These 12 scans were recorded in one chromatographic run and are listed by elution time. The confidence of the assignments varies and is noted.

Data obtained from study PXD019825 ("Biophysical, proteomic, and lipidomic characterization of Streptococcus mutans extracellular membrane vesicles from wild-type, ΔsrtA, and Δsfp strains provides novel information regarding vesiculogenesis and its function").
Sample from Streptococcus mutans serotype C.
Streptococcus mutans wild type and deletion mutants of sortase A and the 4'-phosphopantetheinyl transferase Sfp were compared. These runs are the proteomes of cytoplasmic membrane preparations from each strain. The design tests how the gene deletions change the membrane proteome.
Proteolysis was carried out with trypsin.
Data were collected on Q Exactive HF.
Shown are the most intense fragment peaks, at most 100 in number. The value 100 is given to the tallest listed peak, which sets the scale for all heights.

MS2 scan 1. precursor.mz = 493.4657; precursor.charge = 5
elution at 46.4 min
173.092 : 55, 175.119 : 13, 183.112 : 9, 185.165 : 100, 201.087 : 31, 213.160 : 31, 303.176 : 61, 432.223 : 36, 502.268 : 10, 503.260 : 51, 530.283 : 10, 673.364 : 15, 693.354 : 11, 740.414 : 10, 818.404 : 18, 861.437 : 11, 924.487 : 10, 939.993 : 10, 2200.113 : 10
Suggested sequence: IVTAAEAEAEKDRLHGVGIAQ(deam)QR
ID confidence: 70%
Close rivals: IVTAAEAEAEKDRLHGVGIAQQ(deam)R, probability 20%
The site of the modification is ambiguous.
Species: Streptococcus mutans
Peak identities (first sequence):
* 175.119 = y1
* 303.176 = y2
* 432.223 = y3
* 503.260 = y4
* 673.364 = y6
* 939.993 = y17++
* 213.160 = b2
* 924.487 = b18++
* 185.165 = a2
* 173.092 = int TA
* 201.087 = int AE

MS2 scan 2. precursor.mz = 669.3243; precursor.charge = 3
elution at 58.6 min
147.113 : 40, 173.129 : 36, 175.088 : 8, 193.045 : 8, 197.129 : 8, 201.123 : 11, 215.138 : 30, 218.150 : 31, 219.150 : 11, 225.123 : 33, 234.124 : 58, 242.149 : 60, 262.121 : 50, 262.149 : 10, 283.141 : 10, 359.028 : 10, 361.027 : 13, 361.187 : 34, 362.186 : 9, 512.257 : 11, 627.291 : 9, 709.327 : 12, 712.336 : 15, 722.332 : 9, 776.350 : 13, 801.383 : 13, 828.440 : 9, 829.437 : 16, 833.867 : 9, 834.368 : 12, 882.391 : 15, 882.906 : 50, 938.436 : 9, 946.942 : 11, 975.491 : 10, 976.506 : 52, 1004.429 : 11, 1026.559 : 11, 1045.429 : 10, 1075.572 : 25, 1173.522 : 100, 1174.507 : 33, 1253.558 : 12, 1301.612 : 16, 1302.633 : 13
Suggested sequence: IQYGGSVKPENVAEYMAK with a sodium ion in place of a proton (+21.982 Da); the site is not settled
ID confidence: 90%
Close rivals: none
Species: Streptococcus mutans
Peak identities:
* 147.113 = y1
* 218.150 = y2
* 512.257 = y4
* 712.336 = y6
* 1173.522 = y10
* 1301.612 = y11
* 801.383 = y15++
* 882.906 = y16++
* 946.942 = y17++
* 242.149 = b2
* 201.123 = y2-NH3
* 938.436 = y17-NH3++
* 225.123 = b2-NH3

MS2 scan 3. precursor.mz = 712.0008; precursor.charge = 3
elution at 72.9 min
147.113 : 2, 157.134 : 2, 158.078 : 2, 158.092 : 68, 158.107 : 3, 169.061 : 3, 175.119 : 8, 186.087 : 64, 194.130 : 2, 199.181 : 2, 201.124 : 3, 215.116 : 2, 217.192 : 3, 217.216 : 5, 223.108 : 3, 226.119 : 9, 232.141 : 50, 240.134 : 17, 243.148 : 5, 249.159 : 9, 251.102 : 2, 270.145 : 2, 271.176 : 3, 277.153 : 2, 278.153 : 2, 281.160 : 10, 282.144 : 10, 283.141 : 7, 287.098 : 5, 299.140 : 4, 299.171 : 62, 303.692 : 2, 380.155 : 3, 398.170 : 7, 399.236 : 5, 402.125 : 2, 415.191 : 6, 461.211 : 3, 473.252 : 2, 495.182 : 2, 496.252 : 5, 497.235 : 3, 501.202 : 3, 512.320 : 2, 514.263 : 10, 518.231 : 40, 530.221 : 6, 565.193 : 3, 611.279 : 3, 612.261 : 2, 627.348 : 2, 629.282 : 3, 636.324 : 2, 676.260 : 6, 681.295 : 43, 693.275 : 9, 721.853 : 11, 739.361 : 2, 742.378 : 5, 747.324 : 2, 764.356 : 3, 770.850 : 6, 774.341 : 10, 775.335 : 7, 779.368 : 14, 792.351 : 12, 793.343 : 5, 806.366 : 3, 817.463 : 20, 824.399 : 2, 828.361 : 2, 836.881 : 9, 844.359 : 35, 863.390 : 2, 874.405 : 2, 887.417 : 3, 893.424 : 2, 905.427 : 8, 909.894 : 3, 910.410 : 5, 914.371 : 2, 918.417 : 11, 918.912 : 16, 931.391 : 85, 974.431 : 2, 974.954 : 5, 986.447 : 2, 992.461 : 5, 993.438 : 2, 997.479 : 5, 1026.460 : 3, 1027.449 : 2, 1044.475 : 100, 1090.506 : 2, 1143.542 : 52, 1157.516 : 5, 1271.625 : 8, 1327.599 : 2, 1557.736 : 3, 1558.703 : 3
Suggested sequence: NAIYDN(deam)GNKVLSYYGNDGR
ID confidence: 98%
Close rivals: none
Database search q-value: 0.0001 | Species: Streptococcus mutans
Peak identities:
* 175.119 = y1
* 232.141 = y2
* 461.211 = y4
* 518.231 = y5
* 681.295 = y6
* 844.359 = y7
* 931.391 = y8
* 1044.475 = y9
* 1143.542 = y10
* 636.324 = y11++
* 721.853 = y13++
* 1557.736 = y14
* 779.368 = y14++
* 836.881 = y15++
* 918.417 = y16++
* 974.954 = y17++
* 186.087 = b2
* 299.171 = b3
* 215.116 = y2-NH3
* 501.202 = y5-NH3
* 914.371 = y8-NH3
* 1026.460 = y9-H2O
* 1027.449 = y9-NH3
* 770.850 = y14-NH3++
* 828.361 = y15-NH3++
* 909.894 = y16-NH3++
* 169.061 = b2-NH3
* 281.160 = b3-H2O
* 282.144 = b3-NH3
* 158.092 = a2
* 271.176 = a3
* 201.124 = int LS
* 223.108 = int SY-CO
* 249.159 = int IY-CO
* 251.102 = int SY
* 277.153 = int IY
* 287.098 = int N(deam)GN
* 399.236 = int GNKV
* 402.125 = int DN(deam)GN
* 415.191 = int N(deam)GNK
* 918.912 = y16++ iso1

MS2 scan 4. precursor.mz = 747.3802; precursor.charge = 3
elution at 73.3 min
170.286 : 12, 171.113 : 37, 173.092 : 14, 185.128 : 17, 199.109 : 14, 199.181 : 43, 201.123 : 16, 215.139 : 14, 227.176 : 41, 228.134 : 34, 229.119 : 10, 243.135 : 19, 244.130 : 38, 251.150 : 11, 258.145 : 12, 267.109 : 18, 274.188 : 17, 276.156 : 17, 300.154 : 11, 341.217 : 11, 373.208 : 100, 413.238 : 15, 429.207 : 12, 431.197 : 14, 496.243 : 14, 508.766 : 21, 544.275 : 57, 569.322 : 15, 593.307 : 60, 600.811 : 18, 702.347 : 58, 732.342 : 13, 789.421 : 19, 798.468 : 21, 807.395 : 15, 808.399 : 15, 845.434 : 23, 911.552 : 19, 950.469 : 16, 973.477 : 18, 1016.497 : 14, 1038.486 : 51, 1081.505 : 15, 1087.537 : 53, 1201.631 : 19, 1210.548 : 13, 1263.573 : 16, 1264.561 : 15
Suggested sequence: LLHEHGSLEAIYEHIDSFK picked at isotope +2
ID confidence: 40%
Close rivals: none
Peak identities:
* 496.243 = y4
* 1038.486 = y8
* 227.176 = b2
* 1016.497 = b9
* 508.766 = b9++
* 1087.537 = b10
* 544.275 = b10++
* 600.811 = b11++
* 429.207 = y7-H2O++
* 199.181 = a2
* 258.145 = int GSL

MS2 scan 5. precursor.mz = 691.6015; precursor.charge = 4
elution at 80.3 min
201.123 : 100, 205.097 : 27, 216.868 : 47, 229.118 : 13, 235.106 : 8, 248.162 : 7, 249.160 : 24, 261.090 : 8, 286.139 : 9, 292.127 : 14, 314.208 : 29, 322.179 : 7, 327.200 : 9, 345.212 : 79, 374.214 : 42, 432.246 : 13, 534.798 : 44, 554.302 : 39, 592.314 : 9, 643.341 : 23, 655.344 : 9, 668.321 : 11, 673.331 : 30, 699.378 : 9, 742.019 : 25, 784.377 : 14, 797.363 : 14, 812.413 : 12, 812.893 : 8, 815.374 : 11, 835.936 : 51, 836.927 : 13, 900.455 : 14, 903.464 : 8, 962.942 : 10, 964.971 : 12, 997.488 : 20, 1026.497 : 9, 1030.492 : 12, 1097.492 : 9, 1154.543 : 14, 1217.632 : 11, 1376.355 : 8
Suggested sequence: SLIVGAYMEEPKFDDNRVPLN(deam)GAAR
ID confidence: 85%
Close rivals: none
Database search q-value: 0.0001 | Species: Streptococcus mutans
Peak identities:
* 374.214 = y4
* 699.378 = y7
* 534.798 = y10++
* 592.314 = y11++
* 835.936 = y15++
* 900.455 = y16++
* 964.971 = y17++
* 1030.492 = y18++
* 784.377 = y21+++
* 201.123 = b2
* 314.208 = b3
* 286.139 = int LN(deam)G
* 292.127 = int GAY

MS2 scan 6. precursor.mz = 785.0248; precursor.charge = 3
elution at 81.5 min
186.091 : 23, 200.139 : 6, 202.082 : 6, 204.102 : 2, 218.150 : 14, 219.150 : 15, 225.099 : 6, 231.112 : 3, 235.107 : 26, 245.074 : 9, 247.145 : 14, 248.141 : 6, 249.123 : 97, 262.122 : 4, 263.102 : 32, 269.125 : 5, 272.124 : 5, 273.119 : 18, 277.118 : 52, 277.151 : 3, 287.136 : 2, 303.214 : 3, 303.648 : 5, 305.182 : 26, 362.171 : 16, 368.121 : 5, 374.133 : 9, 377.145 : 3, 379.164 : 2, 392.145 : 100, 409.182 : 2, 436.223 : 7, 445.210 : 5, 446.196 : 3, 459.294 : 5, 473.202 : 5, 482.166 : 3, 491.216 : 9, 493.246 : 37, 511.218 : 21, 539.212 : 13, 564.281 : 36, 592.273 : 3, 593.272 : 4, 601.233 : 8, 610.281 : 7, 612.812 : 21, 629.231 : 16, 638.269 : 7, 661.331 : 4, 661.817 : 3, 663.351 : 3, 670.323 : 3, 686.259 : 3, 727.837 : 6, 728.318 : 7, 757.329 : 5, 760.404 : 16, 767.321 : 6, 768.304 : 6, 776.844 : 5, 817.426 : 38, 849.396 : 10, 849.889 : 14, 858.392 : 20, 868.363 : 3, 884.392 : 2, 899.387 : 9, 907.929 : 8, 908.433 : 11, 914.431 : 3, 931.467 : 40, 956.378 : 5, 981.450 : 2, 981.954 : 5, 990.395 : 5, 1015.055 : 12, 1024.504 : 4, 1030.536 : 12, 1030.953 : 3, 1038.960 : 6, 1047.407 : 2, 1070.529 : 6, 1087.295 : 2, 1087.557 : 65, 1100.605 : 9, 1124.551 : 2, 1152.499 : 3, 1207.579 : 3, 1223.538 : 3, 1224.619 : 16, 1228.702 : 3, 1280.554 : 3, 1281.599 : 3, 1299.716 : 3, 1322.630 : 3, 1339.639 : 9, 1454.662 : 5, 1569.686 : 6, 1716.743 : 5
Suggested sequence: FEDFVFNDN(deam)HGVNGPVAGMSAK
ID confidence: 99%
Close rivals: none
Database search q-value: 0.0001 | Species: Streptococcus mutans
Peak identities:
* 218.150 = y2
* 305.182 = y3
* 436.223 = y4
* 493.246 = y5
* 564.281 = y6
* 663.351 = y7
* 760.404 = y8
* 817.426 = y9
* 931.467 = y10
* 1030.536 = y11
* 1087.557 = y12
* 1224.619 = y13
* 612.812 = y13++
* 1339.639 = y14
* 670.323 = y14++
* 1454.662 = y15
* 727.837 = y15++
* 858.392 = y17++
* 907.929 = y18++
* 981.450 = y19++
* 277.118 = b2
* 392.145 = b3
* 539.212 = b4
* 899.387 = b7
* 200.139 = y2-H2O
* 914.431 = y10-NH3
* 1070.529 = y12-NH3
* 1207.579 = y13-NH3
* 1322.630 = y14-NH3
* 661.817 = y14-NH3++
* 849.396 = y17-H2O++
* 849.889 = y17-NH3++
* 374.133 = b3-H2O
* 249.123 = a2
* 511.218 = a4
* 219.150 = int FV-CO
* 235.107 = int DF-CO
* 247.145 = int FV
* 263.102 = int DF
* 269.125 = int NGP
* 362.171 = int DFV
* 368.121 = int DN(deam)H
* 377.145 = int FND
* 409.182 = int N(deam)HGV
* 482.166 = int NDN(deam)H
* 491.216 = int EDFV
* 908.433 = y18++ iso1
* 981.954 = y19++ iso1

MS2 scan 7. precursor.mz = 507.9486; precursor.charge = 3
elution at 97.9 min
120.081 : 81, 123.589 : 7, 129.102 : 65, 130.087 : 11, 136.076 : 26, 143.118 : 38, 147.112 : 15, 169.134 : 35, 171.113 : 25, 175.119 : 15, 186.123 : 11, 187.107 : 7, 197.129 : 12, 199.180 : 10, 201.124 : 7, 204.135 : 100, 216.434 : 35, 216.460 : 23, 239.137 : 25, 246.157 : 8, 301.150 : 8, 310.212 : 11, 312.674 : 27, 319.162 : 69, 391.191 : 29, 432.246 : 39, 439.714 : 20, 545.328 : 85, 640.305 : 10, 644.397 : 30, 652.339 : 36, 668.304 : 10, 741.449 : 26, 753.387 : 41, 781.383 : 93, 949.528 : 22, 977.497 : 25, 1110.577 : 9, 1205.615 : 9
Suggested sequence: LGIQAFEPVLIDGK plus a sodium ion in place of a proton (+21.982 Da), site not determined
ID confidence: 90%
Close rivals: none
Species: Streptococcus mutans
Peak identities:
* 147.112 = y1
* 204.135 = y2
* 319.162 = y3
* 432.246 = y4
* 545.328 = y5
* 644.397 = y6
* 741.449 = y7
* 1110.577 = y10
* 171.113 = b2
* 781.383 = b7
* 977.497 = b9
* 129.102 = y1-H2O
* 130.087 = y1-NH3
* 186.123 = y2-H2O
* 187.107 = y2-NH3
* 301.150 = y3-H2O
* 143.118 = a2
* 753.387 = a7
* 169.134 = int PV-CO
* 197.129 = int PV
* 310.212 = int PVL
* 120.081 = immonium F

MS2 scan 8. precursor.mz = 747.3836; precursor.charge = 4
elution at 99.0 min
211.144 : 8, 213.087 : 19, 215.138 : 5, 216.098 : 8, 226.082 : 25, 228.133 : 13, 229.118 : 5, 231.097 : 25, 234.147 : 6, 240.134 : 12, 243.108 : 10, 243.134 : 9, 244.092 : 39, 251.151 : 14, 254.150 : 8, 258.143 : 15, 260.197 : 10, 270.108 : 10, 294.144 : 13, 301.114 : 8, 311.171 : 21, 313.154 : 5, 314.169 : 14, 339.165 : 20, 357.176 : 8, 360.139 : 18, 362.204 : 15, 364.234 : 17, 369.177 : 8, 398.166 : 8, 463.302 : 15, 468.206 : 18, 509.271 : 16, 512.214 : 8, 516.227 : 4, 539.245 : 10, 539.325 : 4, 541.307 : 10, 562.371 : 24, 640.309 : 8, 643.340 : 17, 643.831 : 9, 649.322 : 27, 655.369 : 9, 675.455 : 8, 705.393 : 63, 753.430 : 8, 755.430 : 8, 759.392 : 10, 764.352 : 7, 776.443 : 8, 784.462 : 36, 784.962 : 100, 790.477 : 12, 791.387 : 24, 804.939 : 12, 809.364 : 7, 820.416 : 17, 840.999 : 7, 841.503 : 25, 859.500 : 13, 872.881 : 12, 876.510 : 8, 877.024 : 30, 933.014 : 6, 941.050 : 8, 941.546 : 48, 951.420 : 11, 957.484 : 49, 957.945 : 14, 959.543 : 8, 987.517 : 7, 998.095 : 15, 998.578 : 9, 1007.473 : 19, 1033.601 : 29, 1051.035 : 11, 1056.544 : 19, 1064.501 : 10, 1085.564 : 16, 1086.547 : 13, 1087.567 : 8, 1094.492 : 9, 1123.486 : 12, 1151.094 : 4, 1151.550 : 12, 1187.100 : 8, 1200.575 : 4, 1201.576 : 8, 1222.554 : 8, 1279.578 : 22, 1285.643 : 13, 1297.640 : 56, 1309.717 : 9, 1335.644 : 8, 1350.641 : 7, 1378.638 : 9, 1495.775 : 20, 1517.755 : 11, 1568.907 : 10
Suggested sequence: GVTEEVATVADGQVLPITQVHDPVFSQK with a sodium ion in place of a proton (+21.982 Da); the site is not settled
ID confidence: 90%
Close rivals: none
Peak identities:
* 362.204 = y3
* 509.271 = y4
* 705.393 = y6
* 820.416 = y7
* 1056.544 = y9
* 1285.643 = y11
* 1495.775 = y13
* 804.939 = y14++
* 1051.035 = y19++
* 1151.094 = y21++
* 258.143 = b3
* 516.227 = b5
* 957.484 = b10
* 1094.492 = b11
* 1279.578 = b13
* 1378.638 = b14
* 240.134 = b3-H2O
* 369.177 = b4-H2O
* 1350.641 = a14
* 360.139 = int TEE

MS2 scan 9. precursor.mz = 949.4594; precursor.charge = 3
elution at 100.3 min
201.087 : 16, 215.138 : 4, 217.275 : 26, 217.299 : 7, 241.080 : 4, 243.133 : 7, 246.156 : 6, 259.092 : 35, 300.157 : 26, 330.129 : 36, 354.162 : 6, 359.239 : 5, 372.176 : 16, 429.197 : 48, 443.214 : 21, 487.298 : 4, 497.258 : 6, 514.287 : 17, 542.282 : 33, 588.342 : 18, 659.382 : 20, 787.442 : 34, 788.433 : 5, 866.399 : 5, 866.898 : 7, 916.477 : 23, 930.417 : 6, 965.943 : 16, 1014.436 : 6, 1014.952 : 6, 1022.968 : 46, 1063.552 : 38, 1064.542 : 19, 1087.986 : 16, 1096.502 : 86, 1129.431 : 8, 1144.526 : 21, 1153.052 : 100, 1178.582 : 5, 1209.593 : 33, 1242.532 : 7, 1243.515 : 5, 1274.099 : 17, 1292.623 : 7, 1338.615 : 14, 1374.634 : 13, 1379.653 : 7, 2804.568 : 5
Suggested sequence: none found

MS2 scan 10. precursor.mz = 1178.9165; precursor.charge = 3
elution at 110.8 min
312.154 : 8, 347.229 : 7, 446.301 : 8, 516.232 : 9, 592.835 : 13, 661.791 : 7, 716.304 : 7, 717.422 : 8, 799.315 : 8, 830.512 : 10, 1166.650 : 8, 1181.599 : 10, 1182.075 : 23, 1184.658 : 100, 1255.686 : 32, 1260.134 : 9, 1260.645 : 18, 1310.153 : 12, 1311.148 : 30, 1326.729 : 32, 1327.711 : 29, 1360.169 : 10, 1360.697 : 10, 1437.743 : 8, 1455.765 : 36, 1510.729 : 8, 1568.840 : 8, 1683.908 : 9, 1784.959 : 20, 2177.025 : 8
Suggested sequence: ITDANGNEVTGVSVDN(deam)YTSLEVAPQEIRDVLSK
ID confidence: 70%
Close rivals: ITDAN(deam)GNEVTGVSVDNYTSLEVAPQEIRDVLSK, probability 5%
The site of the modification is ambiguous.
Peak identities (first sequence):
* 347.229 = y3
* 446.301 = y4
* 717.422 = y6
* 830.512 = y7
* 1184.658 = y10
* 592.835 = y10++
* 1255.686 = y11
* 1683.908 = y15
* 1784.959 = y16
* 1260.645 = y23++
* 1311.148 = y24++
* 1360.697 = y25++
* 1510.729 = y28++
* 1166.650 = y10-H2O
* 312.154 = b3-H2O

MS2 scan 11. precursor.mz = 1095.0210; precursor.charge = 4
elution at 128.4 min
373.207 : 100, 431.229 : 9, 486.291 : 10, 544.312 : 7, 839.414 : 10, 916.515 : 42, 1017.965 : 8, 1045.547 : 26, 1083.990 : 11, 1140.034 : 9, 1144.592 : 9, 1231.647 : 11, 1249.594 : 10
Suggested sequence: LGHGIGMGLHEFPSIMAGNDMLLEEGMC(cam)FSVEPGIYIPEK picked at isotope +1
ID confidence: 30%
Close rivals: LGHGIGMGLHEFPSIMAGNDMILEEGMC(cam)FSVEPGIYIPEK picked at isotope +1, probability 30%
The sequence fits with Ile and with Leu.
Peak identities (first sequence):
* 373.207 = y3
* 486.291 = y4
* 916.515 = y8
* 1045.547 = y9
* 1231.647 = y11
* 1249.594 = b12
* 839.414 = b16++
* 1017.965 = b20++
* 1140.034 = b22++
* 431.229 = int PGIY
* 544.312 = int PGIYI

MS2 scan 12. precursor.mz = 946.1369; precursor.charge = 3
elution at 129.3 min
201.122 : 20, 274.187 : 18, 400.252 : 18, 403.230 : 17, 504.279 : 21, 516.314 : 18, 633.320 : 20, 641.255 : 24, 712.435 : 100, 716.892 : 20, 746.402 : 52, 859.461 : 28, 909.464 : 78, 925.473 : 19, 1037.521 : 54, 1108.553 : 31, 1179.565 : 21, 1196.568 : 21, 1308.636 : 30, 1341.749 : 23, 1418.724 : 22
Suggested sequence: GFAWLDTGTHESLLEAAQYIETVQ(deam)R
ID confidence: 85%
Close rivals: none
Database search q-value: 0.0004 | Species: Streptococcus mutans
Peak identities:
* 403.230 = y3
* 504.279 = y4
* 633.320 = y5
* 746.402 = y6
* 909.464 = y7
* 1037.521 = y8
* 1108.553 = y9
* 1308.636 = y11
* 1179.565 = y21-NH3++
* 201.122 = int SL